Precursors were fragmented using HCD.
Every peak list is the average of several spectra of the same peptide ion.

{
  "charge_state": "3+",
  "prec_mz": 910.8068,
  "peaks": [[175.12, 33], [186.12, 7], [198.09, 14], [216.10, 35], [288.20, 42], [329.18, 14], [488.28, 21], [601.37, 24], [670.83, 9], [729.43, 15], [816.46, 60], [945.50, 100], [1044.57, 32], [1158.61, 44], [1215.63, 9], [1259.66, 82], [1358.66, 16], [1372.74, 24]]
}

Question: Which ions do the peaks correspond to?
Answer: 175.12 is y1 | 198.09 is internal SQ-H2O | 216.10 is internal SQ | 288.20 is y2 | 329.18 is internal SQL | 488.28 is y4 | 601.37 is y5 | 670.83 is b12-H2O 2+ | 729.43 is y6 | 816.46 is y7 | 945.50 is y8 | 1044.57 is y9 | 1158.61 is y10 | 1259.66 is y11 | 1358.66 is b12 | 1372.74 is y12

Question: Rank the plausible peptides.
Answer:
* HYSSQLSQVQSLITNVESQLAEIR (secure)